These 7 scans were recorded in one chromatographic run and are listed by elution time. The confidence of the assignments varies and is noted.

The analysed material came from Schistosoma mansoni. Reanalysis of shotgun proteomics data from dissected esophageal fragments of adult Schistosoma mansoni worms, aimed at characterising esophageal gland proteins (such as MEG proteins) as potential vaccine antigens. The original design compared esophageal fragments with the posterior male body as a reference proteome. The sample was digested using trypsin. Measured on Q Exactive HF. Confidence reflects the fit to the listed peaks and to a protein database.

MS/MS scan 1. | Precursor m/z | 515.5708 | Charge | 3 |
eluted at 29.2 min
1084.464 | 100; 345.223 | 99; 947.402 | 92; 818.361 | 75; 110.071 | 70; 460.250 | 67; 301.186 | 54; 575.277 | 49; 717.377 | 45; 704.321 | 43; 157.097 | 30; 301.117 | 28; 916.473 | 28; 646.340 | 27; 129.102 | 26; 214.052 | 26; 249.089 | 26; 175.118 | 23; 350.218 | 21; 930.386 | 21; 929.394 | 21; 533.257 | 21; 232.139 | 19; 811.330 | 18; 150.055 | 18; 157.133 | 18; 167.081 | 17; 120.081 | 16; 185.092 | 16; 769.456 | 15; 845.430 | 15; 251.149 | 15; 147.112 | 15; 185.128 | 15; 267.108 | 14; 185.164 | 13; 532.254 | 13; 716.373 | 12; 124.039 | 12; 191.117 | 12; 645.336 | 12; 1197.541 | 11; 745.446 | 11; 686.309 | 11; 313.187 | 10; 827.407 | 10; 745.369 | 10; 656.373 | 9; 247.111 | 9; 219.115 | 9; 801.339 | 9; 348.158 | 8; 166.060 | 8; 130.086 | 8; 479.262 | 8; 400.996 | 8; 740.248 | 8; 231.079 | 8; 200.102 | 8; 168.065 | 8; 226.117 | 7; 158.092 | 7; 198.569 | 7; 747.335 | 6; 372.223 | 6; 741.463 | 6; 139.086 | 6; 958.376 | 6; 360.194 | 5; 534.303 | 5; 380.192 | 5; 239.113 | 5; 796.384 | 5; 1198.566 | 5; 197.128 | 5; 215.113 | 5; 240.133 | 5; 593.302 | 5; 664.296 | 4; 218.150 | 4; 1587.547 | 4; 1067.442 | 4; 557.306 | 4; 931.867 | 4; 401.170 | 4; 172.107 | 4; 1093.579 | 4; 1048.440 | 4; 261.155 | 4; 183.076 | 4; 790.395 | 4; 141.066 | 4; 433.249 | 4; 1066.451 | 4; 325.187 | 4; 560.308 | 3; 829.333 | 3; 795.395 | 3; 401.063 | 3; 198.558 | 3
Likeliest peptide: TM(ox)VIHENEDDLGR, 99%
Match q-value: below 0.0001
Peak annotations: 175.118 [y1 +R] | 232.139 [y2 +G] | 345.223 [y3 +L] | 460.250 [y4 +D] | 575.277 [y5 +D] | 704.321 [y6 +E] | 818.361 [y7 +N] | 947.402 [y8 +E] | 1084.464 [y9 +H] | 1197.541 [y10 +I] | 249.089 [b2 +TM(ox)] | 348.158 [b3 +V] | 158.092 [y1-NH3] | 215.113 [y2-NH3] | 686.309 [y6-H2O] | 801.339 [y7-NH3] | 401.170 [y7-NH3²⁺] | 929.394 [y8-H2O] | 930.386 [y8-NH3] | 1066.451 [y9-H2O] | 185.092 [b2-CH4SO] | 231.079 [b2-H2O] | 534.303 [b5-CH4SO] | 1067.442 [b9-H2O] | 219.115 [internal M(ox)V-CO] | 239.113 [internal HE-CO] | 247.111 [internal M(ox)V] | 251.149 [internal IH] | 267.108 [internal HE] | 350.218 [internal VIH] | 360.194 [internal M(ox)VI] | 380.192 [internal IHE] | 479.262 [internal VIHE] | 110.071 [imm(H)]
Probably co-isolated: IAQAIC(cam)APGK [z=2] - 147.112 [y1] | 185.128 [b2] | 301.186 [y3] | 313.187 [b3] | 372.223 [y4] | 532.254 [y5] | 645.336 [y6] | 716.373 [y7]

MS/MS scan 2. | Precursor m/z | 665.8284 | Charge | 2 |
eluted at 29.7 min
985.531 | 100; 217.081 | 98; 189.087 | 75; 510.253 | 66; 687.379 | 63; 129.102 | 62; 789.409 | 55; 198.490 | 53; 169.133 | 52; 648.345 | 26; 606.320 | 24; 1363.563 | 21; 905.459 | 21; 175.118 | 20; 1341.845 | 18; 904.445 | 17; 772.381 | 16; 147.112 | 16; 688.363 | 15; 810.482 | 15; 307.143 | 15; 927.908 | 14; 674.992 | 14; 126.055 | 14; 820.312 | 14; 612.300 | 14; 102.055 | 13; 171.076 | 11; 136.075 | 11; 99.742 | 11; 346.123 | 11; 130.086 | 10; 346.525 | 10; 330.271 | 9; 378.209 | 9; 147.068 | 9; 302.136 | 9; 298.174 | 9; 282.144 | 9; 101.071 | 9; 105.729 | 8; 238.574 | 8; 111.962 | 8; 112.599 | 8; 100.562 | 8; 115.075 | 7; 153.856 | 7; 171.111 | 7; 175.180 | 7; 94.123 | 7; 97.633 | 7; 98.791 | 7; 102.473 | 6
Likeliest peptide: SEEPVTNAELNK, 90%
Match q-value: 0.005
Peak annotations: 147.112 [y1 +K] | 688.363 [y6] | 789.409 [y7 +T] | 985.531 [y9 +PV] | 217.081 [b2 +SE] | 346.123 [b3 +E] | 129.102 [y1-H2O] | 130.086 [y1-NH3] | 772.381 [y7-NH3] | 189.087 [a2] | 298.174 [internal PVT] | 612.300 [internal PVTNAE] | 102.055 [imm(E)]

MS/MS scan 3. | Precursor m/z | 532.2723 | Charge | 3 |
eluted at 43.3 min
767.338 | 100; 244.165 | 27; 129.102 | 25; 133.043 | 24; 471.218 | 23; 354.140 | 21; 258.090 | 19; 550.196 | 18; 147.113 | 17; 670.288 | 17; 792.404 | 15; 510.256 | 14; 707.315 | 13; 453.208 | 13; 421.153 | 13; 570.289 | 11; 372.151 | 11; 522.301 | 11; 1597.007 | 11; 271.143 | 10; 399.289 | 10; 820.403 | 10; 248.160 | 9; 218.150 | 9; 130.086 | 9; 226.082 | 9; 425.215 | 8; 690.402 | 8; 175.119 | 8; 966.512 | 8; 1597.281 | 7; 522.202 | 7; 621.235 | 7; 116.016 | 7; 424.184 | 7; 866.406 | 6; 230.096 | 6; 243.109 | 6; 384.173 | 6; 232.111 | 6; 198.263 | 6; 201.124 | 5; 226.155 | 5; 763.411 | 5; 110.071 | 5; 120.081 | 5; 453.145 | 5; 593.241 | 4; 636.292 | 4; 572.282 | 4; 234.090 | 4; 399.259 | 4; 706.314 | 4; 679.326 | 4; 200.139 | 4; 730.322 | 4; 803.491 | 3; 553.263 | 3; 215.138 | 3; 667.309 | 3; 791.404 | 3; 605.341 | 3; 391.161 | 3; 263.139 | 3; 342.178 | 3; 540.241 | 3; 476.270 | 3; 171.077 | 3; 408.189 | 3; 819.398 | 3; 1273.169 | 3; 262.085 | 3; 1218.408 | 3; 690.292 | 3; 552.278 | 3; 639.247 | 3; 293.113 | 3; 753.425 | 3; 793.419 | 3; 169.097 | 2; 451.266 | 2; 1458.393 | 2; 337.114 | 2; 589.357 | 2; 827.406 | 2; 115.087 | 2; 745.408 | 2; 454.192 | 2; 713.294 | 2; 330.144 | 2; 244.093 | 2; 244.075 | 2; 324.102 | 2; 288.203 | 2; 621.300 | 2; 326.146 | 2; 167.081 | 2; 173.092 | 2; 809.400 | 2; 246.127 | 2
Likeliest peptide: VSHTFPVGTM(ox)AYIR, 90%
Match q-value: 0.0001
Peak annotations: 175.119 [y1 +R] | 288.203 [y2 +I] | 451.266 [y3 +Y] | 522.301 [y4 +A] | 827.406 [y7 +GTM(ox)] | 425.215 [b4] | 572.282 [b5 +F] | 605.341 [y5-CH4SO] | 763.411 [y7-CH4SO] | 809.400 [y7-H2O] | 169.097 [b2-H2O] | 110.071 [imm(H)] | 120.081 [imm(F)]
Probably co-isolated: ENQVVC(cam)VPC(cam)YEAK [z=3] - 147.113 [y1] | 218.150 [y2] | 244.093 [b2] | 372.151 [b3] | 471.218 [b4] | 510.256 [y4] | 570.289 [b5] | 670.288 [y5] | 730.322 [b6] | 767.338 [y6] | 866.406 [y7]

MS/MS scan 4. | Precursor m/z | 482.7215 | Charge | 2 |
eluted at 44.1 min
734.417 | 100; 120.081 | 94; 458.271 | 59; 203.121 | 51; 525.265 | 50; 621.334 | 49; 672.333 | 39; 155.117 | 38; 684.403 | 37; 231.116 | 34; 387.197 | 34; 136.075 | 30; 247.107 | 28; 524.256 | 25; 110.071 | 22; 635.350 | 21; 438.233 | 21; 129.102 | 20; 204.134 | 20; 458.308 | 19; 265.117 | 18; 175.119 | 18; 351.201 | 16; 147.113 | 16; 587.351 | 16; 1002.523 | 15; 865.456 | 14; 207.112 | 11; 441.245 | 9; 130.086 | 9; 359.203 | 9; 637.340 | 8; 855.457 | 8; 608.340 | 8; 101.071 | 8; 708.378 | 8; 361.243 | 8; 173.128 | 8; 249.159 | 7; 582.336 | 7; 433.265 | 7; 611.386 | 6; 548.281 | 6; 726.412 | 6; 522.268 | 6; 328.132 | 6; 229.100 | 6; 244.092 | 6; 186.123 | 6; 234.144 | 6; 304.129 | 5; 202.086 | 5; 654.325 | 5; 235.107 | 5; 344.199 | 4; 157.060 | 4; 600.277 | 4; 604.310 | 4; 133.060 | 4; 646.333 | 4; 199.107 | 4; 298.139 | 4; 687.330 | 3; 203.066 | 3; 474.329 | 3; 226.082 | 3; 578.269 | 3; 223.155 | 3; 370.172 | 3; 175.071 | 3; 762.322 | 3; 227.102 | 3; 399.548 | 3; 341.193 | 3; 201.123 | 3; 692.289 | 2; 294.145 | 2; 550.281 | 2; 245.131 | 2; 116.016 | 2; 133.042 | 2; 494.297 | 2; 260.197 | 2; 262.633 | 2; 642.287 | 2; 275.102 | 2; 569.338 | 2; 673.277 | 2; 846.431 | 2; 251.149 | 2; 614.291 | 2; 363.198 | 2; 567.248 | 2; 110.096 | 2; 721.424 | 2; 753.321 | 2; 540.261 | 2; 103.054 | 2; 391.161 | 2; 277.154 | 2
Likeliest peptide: EYFSSFGK, 99%
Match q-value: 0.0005
Peak annotations: 147.113 [y1 +K] | 204.134 [y2 +G] | 351.201 [y3 +F] | 438.233 [y4 +S] | 525.265 [y5 +S] | 672.333 [y6 +F] | 129.102 [y1-H2O] | 130.086 [y1-NH3] | 186.123 [y2-H2O] | 654.325 [y6-H2O] | 275.102 [b2-H2O] | 265.117 [a2] | 120.081 [imm(F)] | 136.075 [imm(Y)]
Probably co-isolated: VMLYPSRV [z=2] - 231.116 [b2] | 344.199 [b3] | 458.271 [y4] | 621.334 [y5] | 734.417 [y6] | 865.456 [y7]

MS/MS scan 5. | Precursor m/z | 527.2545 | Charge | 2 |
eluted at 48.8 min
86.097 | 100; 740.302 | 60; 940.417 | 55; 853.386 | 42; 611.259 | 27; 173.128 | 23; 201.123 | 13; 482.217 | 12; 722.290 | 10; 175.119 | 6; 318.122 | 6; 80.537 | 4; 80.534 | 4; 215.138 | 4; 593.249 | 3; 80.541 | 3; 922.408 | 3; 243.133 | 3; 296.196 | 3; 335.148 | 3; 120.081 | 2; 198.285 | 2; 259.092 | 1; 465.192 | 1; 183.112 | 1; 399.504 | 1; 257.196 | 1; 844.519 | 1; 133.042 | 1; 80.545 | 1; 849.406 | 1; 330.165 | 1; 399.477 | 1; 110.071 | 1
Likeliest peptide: ISIEEFC(cam)R, 99%
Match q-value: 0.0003
Peak annotations: 175.119 [y1 +R] | 335.148 [y2 +C(cam)] | 482.217 [y3 +F] | 611.259 [y4 +E] | 740.302 [y5 +E] | 853.386 [y6 +I] | 940.417 [y7 +S] | 201.123 [b2 +IS] | 318.122 [y2-NH3] | 465.192 [y3-NH3] | 593.249 [y4-H2O] | 722.290 [y5-H2O] | 922.408 [y7-H2O] | 183.112 [b2-H2O] | 296.196 [b3-H2O] | 173.128 [a2] | 215.138 [internal IE-CO] | 243.133 [internal IE] | 259.092 [internal EE] | 330.165 [internal SIE] | 86.097 [imm(L/I)] | 120.081 [imm(F)] | 133.042 [imm(C(cam))]

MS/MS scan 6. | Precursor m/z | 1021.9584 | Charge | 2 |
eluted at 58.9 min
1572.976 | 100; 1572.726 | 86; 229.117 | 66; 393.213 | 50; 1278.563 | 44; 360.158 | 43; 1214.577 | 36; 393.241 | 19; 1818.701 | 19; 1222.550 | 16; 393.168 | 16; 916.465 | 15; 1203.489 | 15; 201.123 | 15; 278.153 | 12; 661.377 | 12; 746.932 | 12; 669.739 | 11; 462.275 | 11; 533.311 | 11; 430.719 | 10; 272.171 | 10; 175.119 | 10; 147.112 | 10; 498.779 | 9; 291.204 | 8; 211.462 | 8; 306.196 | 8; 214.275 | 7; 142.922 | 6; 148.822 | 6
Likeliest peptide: VEMLYEGPM(ox)EDEAAIAMK, 90%
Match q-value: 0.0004
Peak annotations: 147.112 [y1 +K] | 278.153 [y2 +M] | 462.275 [y4 +IA] | 533.311 [y5 +A] | 1278.563 [y12] | 229.117 [b2 +VE] | 360.158 [b3 +M] | 1214.577 [y12-CH4SO] | 201.123 [a2]

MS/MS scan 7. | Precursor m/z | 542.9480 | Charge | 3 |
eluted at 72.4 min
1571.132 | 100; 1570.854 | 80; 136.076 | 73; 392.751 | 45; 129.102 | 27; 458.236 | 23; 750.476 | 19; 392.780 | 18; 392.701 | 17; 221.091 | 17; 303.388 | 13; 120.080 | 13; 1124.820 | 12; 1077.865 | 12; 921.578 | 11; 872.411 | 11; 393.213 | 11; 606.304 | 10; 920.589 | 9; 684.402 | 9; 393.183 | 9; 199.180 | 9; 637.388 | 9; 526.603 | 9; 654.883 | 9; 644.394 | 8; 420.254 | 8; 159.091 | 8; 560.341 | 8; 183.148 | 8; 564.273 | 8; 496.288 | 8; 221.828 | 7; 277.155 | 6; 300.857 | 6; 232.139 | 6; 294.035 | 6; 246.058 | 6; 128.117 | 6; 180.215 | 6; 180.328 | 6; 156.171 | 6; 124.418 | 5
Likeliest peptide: SWDC(cam)PAILILPEGR, 60%
Peak annotations: 232.139 [y2 +GR] | 458.236 [y4 +PE] | 684.402 [y6 +IL] | 277.155 [y5-H2O²⁺] | 159.091 [imm(W)]